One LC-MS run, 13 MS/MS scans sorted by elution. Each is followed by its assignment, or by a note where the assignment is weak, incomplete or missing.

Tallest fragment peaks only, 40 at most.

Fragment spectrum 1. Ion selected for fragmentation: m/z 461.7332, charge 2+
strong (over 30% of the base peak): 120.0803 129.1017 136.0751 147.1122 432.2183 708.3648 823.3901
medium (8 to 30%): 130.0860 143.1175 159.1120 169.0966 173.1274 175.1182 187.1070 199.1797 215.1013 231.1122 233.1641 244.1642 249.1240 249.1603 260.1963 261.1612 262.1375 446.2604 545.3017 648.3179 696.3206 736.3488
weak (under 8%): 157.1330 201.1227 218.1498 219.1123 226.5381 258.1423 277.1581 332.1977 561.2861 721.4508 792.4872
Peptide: VDYIGAER - firm, 99%
Backbone bonds with an ion: 5 of 7
Order not fixed by the main ion series: G5-E7
Peak assignments: 136.08 (imm(Y)), 432.22 (y4), 708.36 (y6), 823.39 (y7), 545.30 (y5), 175.12 (y1), 215.10 (b2), 187.11 (a2)

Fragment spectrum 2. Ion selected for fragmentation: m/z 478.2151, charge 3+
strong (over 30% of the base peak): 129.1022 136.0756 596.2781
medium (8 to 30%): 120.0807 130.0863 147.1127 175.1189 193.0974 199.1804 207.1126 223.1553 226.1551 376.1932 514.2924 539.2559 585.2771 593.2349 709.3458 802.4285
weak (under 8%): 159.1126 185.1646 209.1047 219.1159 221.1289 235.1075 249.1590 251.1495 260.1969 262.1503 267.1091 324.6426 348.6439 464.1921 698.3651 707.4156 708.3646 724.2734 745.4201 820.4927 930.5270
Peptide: YYHEMIGYNSR - firm, 99%
Backbone bonds with an ion: 8 of 10
Order not fixed by the main ion series: Y1-H3
Peak assignments: 136.08 (imm(Y)), 596.28 (y5), 376.19 (y3), 593.23 (b4), 175.12 (y1), 539.26 (y4), 464.19 (b3), 724.27 (b5), 267.11 (int(HE)), 262.15 (y2)

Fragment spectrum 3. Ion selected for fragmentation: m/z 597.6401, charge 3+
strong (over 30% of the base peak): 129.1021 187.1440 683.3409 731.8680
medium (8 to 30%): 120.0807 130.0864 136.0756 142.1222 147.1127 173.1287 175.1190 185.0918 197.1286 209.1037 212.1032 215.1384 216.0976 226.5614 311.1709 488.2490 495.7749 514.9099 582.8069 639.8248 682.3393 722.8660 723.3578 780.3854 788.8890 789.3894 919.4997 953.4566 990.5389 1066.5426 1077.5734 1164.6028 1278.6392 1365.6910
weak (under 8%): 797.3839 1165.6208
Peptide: LTNPSNSSATLREC[+57.0215]LK - firm, 99%
Backbone bonds with an ion: 9 of 15
Order not fixed by the main ion series: L1-T2, T10-L15
Peak assignments: 129.10 (y1-18), 731.87 (y13^2+), 187.14 (a2), 683.34 (y12^2+), 147.11 (y1), 215.14 (b2), 197.13 (b2-18), 488.25 (y13^3+), 789.39 (y14^2+ iso1), 639.82 (y11^2+), 788.89 (y14^2+), 723.36 (y13-17^2+), 1164.60 (y10), 130.09 (y1-17), 1077.57 (y9), 1278.64 (y11), 216.10 (int(TN)), 990.54 (y8), 780.39 (y14-17^2+), 919.50 (y7), 311.17 (b3-18), 185.09 (int(PS)), 582.81 (y10^2+), 722.87 (y13-18^2+), 1365.69 (y12), 495.77 (y8^2+), 212.10 (int(NP))

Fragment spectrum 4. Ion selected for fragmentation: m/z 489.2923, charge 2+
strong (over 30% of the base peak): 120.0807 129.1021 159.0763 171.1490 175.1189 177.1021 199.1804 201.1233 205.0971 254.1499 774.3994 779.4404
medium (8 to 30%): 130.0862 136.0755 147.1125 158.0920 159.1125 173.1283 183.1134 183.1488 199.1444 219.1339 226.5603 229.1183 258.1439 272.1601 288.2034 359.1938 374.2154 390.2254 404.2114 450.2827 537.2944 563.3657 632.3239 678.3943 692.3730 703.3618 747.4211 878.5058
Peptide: VVTDIFKR - firm, 99%
Backbone bonds with an ion: 6 of 7
Order not fixed by the main ion series: F6-K7
Peak assignments: 779.44 (y6), 171.15 (a2), 120.08 (imm(F)), 175.12 (y1), 563.37 (y4), 199.14 (b2), 678.39 (y5), 878.51 (y7), 390.23 (y6^2+), 450.28 (y3), 158.09 (y1-17)

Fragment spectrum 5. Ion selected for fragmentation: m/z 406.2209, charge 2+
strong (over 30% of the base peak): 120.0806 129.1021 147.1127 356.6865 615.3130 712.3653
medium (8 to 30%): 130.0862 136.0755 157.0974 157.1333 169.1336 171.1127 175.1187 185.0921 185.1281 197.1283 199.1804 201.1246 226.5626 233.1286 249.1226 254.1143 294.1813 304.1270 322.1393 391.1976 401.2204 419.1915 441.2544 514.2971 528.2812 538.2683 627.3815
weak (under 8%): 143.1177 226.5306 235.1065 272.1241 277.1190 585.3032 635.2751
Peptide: VPSSFFK - firm, 99%
Backbone bonds with an ion: 5 of 6
Order not fixed by the main ion series: S4-F5
Peak assignments: 356.69 (y6^2+), 120.08 (imm(F)), 129.10 (y1-18), 615.31 (y5), 712.37 (y6), 147.11 (y1), 294.18 (y2), 528.28 (y4), 130.09 (y1-17), 169.13 (a2), 197.13 (b2), 419.19 (int(PSSF)), 304.13 (int(SSF-18)), 185.09 (int(PS)), 157.10 (int(PS-28)), 322.14 (int(SSF)), 254.11 (int(PSS-18)), 272.12 (int(PSS)), 235.11 (int(SF))

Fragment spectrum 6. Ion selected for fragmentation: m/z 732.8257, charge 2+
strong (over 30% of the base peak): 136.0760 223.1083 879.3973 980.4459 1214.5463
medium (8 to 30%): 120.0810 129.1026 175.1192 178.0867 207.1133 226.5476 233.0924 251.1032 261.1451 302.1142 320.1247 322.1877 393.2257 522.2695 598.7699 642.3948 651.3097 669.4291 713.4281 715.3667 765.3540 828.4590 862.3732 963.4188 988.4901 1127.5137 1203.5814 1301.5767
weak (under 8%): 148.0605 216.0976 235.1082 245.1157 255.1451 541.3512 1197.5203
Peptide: YSSFTNNEEAFR - firm, 99%
Backbone bonds with an ion: 11 of 11
Order not fixed by the main ion series: none
Peak assignments: 136.08 (imm(Y)), 980.45 (y8), 879.40 (y7), 1214.55 (y10), 223.11 (a2), 120.08 (imm(F)), 1127.51 (y9), 320.12 (b3-18), 207.11 (int(SF-28)), 175.12 (y1), 765.35 (y6), 1301.58 (y11), 233.09 (b2-18), 251.10 (b2), 522.27 (y4), 393.23 (y3), 651.31 (y5), 322.19 (y2), 862.37 (y7-17), 598.77 (y10-18^2+), 963.42 (y8-17), 1197.52 (y10-17), 235.11 (int(SF)), 216.10 (int(TN))

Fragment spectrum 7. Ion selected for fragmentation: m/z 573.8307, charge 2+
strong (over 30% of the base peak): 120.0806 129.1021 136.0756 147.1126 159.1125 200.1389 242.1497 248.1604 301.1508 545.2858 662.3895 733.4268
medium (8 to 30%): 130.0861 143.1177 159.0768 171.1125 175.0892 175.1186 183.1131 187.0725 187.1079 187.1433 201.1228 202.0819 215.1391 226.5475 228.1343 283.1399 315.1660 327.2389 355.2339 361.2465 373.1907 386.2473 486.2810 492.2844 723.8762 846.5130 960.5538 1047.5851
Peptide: VSNIAGIMITK - firm, 99%
Backbone bonds with an ion: 9 of 10
Order not fixed by the main ion series: G6-I7
Peak assignments: 733.43 (y7), 129.10 (y1-18), 662.39 (y6), 200.14 (int(NI-28)), 147.11 (y1), 248.16 (y2), 301.15 (b3), 242.15 (int(IAG)), 159.11 (a2), 283.14 (b3-18), 202.08 (int(SN)), 187.11 (b2), 130.09 (y1-17), 187.14 (int(IT-28)), 1047.59 (y10), 355.23 (int(IAGI)), 960.55 (y9), 373.19 (int(AGIM)), 492.28 (y4), 143.12 (int(GI-28)), 361.25 (y3), 846.51 (y8), 228.13 (int(NI)), 215.14 (int(IT)), 315.17 (int(SNI)), 171.11 (int(GI))

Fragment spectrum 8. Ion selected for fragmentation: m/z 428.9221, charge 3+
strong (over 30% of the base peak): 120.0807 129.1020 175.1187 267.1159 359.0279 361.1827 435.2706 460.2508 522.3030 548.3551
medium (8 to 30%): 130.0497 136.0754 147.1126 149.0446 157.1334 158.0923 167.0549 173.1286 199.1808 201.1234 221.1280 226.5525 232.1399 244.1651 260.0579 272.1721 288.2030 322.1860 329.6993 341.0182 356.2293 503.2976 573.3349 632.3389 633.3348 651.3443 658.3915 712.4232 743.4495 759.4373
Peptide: LKEVLELVEGR - firm, 98%
Backbone bonds with an ion: 5 of 10
Order not fixed by the main ion series: L1-E6
Peak assignments: 175.12 (y1), 361.18 (y3), 460.25 (y4), 232.14 (y2), 573.33 (y5), 712.42 (b6), 158.09 (y1-17)
Another precursor seems to contribute: KGLGFEESFLR (3+, m/z 428.23): 288.20 (y2), 356.23 (b4), 435.27 (y3), 503.30 (b5), 522.30 (y4), 632.34 (b6), 651.34 (y5)

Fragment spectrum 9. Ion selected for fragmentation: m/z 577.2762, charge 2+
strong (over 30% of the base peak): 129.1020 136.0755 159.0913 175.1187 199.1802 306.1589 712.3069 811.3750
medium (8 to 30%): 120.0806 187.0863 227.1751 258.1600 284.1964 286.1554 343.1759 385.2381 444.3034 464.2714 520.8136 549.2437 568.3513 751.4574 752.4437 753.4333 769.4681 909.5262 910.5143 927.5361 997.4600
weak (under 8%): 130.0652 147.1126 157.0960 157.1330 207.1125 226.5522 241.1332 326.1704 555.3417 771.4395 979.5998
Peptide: GVWVYGADMR - firm, 99%
Backbone bonds with an ion: 6 of 9
Order not fixed by the main ion series: G1-V2, G6-D8
Peak assignments: 159.09 (imm(W)), 712.31 (y6), 306.16 (y2), 129.10 (a2), 175.12 (y1), 811.38 (y7), 136.08 (imm(Y)), 258.16 (int(VW-28)), 343.18 (b3), 549.24 (y5), 997.46 (y8), 286.16 (int(VW)), 157.10 (b2)

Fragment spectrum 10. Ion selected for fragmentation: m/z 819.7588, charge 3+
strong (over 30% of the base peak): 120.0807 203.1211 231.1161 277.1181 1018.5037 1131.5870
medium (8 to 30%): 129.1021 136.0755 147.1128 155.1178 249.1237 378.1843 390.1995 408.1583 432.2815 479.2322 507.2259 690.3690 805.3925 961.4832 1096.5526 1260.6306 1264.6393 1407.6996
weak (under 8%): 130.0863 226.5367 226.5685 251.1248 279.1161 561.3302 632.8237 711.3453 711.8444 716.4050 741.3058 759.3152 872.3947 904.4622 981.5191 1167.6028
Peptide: M[+15.9949]KLVVEISYNPADTDYSGLVVK - good, 90%
Backbone bonds with an ion: 6 of 21
Order not fixed by the main ion series: M1-E6, I7-N10, T14-V21
Peak assignments: 136.08 (imm(Y)), 129.10 (y1-18), 147.11 (y1), 1264.64 (y12), 1096.55 (y10), 632.82 (y12^2+), 981.52 (y9), 716.41 (b6), 1167.60 (y11), 130.09 (y1-17)
Another precursor seems to contribute: VMFEIGGVDEETAIK (2+, m/z 819.41): 231.12 (b2), 378.18 (b3), 432.28 (y4), 507.23 (b4), 690.37 (y6), 805.39 (y7), 904.46 (y8), 961.48 (y9), 1018.50 (y10), 1131.59 (y11), 1260.63 (y12), 1407.70 (y13)

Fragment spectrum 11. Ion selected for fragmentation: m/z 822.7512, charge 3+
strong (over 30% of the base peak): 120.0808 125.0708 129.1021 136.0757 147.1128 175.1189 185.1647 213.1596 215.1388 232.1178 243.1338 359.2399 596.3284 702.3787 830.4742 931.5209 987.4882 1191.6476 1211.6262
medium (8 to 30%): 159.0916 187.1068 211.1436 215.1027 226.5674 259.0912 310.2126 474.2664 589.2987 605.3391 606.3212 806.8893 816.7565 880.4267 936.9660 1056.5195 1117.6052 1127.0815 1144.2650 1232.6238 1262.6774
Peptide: ELLHTIFHNEDWTKLDDLAR - firm, 99%
Backbone bonds with an ion: 14 of 19
Order not fixed by the main ion series: E1-L2, L3-H4, H8-E10, L18-A19
Peak assignments: 215.14 (a2), 120.08 (imm(F)), 243.13 (b2), 702.38 (y6), 987.49 (y16^2+), 931.52 (y8), 175.12 (y1), 359.24 (y3), 830.47 (y7), 1117.61 (y9), 880.43 (y14^2+), 806.89 (y13^2+), 159.09 (imm(W)), 474.27 (y4), 589.30 (y5), 1232.62 (y10), 936.97 (y15^2+)

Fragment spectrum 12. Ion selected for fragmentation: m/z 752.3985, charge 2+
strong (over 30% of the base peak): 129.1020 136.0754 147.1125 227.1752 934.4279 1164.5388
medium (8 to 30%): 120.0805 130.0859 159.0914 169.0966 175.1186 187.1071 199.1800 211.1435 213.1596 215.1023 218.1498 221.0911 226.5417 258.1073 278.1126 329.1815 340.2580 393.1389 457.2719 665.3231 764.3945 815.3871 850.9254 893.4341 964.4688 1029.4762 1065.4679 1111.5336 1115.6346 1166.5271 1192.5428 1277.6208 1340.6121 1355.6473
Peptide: LIIVMPESMSVER - good, 90%
Backbone bonds with an ion: 5 of 12
Order not fixed by the main ion series: P6-E12
Peak assignments: 934.43 (y8), 227.18 (b2), 1164.54 (y10), 1065.47 (y9), 199.18 (a2), 175.12 (y1), 340.26 (b3), 1277.62 (y11)
Another precursor seems to contribute: YGGDFAEVFVEDR (2+, m/z 752.34): 221.09 (b2), 278.11 (b3), 393.14 (b4), 665.32 (y5), 764.39 (y6), 893.43 (y7), 964.47 (y8), 1111.53 (y9), 1340.61 (y12)

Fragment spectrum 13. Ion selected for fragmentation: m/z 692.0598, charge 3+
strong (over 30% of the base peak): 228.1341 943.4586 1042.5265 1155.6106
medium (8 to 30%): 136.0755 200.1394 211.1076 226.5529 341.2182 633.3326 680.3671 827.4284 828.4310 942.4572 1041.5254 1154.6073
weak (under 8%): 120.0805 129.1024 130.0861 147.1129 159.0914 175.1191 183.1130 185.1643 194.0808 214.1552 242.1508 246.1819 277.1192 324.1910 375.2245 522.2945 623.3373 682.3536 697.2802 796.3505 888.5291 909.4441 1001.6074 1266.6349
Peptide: NLNLLYENVIQVSSIAKR - tentative, 55%; else other - tentative, 45%
Peak assignments: 228.13 (b2), 211.11 (b2-17), 200.14 (a2), 136.08 (imm(Y)), 1001.61 (y9), 888.53 (y8), 175.12 (y1)
Another precursor seems to contribute: VQLVDFGTFEVK (2+, m/z 691.37): 147.11 (y1), 246.18 (y2), 341.22 (b3), 375.22 (y3), 522.29 (y4), 623.34 (y5), 827.43 (y7), 942.46 (y8), 1041.53 (y9), 1154.61 (y10)

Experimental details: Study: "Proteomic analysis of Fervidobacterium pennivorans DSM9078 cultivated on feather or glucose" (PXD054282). Biological source: Fervidobacterium pennivorans DSM 9078. Sample conditions: strain: DSM 9078; genome: CP003260. The proteins were cleaved with trypsin. For these measurements the instrument was Orbitrap Exploris 480.